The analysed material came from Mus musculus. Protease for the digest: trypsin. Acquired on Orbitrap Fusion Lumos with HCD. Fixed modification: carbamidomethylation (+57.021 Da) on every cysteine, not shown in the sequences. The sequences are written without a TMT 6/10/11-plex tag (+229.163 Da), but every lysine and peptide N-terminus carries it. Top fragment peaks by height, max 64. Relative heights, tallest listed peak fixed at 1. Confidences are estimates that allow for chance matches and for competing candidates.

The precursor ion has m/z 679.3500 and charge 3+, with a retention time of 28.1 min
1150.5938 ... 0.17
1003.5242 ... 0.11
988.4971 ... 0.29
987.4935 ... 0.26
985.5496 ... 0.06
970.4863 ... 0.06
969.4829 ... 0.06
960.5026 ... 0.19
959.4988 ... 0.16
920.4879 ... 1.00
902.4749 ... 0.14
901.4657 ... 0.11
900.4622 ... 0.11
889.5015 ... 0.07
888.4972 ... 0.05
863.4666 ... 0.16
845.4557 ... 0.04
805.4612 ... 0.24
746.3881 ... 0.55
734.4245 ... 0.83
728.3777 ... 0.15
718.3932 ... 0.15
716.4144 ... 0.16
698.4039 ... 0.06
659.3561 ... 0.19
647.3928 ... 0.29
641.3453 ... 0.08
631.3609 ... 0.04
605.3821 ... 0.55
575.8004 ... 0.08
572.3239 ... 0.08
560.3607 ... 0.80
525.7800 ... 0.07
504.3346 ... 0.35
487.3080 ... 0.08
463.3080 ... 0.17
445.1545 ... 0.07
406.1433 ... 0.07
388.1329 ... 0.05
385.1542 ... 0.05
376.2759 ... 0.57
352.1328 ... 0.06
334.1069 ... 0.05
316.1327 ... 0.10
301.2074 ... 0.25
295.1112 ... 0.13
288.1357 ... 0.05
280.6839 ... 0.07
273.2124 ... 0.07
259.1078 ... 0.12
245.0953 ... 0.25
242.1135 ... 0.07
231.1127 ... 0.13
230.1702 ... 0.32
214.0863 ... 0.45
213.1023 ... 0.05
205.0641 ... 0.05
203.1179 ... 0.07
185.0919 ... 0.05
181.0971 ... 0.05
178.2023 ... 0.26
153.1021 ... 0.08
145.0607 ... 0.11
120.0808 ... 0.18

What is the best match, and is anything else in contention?
- APSSSSPGSPM(+15.99)ASSPSK [99%]

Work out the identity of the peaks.
y5 (734.42), y3 (560.36), y1 (376.28), b6 (746.39), intact tag (230.17), b9 iso1 (988.50), y4 (647.39), b9 (987.49), int. PM(+15.99) (245.10), b1 (301.21), y6 (805.46), b5 (659.36), y2 (463.31), a9 (959.50), y5-H2O (716.41), a6 (718.39), b6-H2O (728.38), int. GS (145.06), b8 iso1 (901.47), b8 (900.46), int. PM(+15.99)A (316.13), b4 (572.32), b5-H2O (641.35), int. SPG (242.11), a1 (273.21), y3++ (280.68), y8-CH4SO (985.55), b9-H2O iso1 (970.49), b9-H2O (969.48), y7-CH4SO (888.50), int. PS (185.09), a5 (631.36)

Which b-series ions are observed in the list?
b1, b4, b5, b6, b8 and b9.